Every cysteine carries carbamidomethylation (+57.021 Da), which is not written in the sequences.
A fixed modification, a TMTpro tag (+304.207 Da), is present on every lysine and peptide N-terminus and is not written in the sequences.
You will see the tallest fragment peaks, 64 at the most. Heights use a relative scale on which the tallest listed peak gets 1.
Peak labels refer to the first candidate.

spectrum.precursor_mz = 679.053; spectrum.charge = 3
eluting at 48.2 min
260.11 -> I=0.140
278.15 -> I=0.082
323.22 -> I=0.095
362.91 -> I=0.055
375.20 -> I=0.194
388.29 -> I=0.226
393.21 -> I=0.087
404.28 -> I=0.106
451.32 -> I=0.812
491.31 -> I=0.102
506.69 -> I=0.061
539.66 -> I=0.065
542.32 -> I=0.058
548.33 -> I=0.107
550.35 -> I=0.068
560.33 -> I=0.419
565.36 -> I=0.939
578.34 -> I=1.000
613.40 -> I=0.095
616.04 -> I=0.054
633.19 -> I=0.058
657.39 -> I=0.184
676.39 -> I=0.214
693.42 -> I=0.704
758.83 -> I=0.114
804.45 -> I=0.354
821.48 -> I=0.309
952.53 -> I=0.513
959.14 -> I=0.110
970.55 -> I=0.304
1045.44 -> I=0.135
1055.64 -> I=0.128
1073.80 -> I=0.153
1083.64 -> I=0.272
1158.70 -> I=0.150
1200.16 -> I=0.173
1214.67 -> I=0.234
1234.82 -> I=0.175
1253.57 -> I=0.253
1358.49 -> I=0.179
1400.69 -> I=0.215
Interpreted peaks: 451.32 y1; 565.36 y2; 693.42 y3; 821.48 y4; 404.28 b1; 491.31 b2; 578.34 b3; 970.55 b7; 1083.64 b8; 1214.67 b9; 548.33 y2-NH3; 676.39 y3-NH3; 804.45 y4-NH3; 560.33 b3-H2O; 657.39 b4-H2O; 550.35 a3; 1055.64 a8; 260.11 internal-MQ; 393.21 internal-PPPT
Likeliest peptide: VSSPPPTIMQQNK 0.99
Modified residues: only the fixed ones; Chemical formula: C77[13C]14H153N19[15N]4O26S; Matched intensity: 67%; Source protein: Tensin-1 (TNS1, Q9HBL0); Position in protein: 1607-1619; Order not shown by the fragments: P4-T7

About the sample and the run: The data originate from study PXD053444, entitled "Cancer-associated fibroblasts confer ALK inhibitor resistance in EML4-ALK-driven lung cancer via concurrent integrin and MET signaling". Sample organism: Homo sapiens. Conditions of this sample: run type: fraction series; extract: whole proteome (no phospho-enrichment); tmt channels: vehicle (DMSO) or ALK inhibitor (AL1), monoculture or coculture with fibroblasts, 4 replicates each; fraction: 19. Digestion was done with trypsin. Instrument | Q Exactive.